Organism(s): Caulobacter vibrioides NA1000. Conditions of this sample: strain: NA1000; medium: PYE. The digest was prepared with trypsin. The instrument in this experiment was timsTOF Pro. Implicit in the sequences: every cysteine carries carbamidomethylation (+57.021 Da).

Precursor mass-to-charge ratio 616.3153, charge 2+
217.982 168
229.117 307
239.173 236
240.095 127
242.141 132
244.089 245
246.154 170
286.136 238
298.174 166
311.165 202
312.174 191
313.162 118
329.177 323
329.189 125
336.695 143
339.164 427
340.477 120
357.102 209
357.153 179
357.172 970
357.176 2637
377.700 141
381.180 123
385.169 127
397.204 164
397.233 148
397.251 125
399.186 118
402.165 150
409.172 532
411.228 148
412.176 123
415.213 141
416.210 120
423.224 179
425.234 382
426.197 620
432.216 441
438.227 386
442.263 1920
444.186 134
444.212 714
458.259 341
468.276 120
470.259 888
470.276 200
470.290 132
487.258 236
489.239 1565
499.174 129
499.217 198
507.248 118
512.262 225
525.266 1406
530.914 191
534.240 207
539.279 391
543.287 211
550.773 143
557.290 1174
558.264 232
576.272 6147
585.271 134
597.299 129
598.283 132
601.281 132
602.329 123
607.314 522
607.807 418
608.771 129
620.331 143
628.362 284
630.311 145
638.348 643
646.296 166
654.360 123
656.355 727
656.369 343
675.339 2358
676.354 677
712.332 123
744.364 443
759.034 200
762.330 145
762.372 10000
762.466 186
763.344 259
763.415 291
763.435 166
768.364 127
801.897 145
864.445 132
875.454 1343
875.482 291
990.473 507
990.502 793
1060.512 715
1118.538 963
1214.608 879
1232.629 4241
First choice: LGADISVSGGEAR
Match confidence: very strong, 99%
Molecular formula: C50H86N16O20
Precursor mass error: -3.6 ppm
Bond coverage: 9 of 12
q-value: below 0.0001
Observed mass: 1230.616 Da
Order not shown by the fragments: G2-A3, G10-E11, A12-R13
Ions assigned: 762.372 = y8, 576.272 = y6, 357.176 = b4, 675.339 = y7, 442.263 = a5, 489.239 = y5, 875.454 = y9, 557.290 = b6, 1118.538 = y12, 470.259 = b5, 656.355 = b7, 638.348 = b7-H2O, 607.314 = parent-H2O^2, 990.473 = y10, 744.364 = y8-H2O, 432.216 = y4, 339.164 = b4-H2O, 607.807 = parent-NH3^2, 539.279 = b6-H2O, 438.227 = y9^2, 229.117 = DI internal, 628.362 = a7, 558.264 = y6-H2O, 246.154 = y2, 550.773 = y12-H2O^2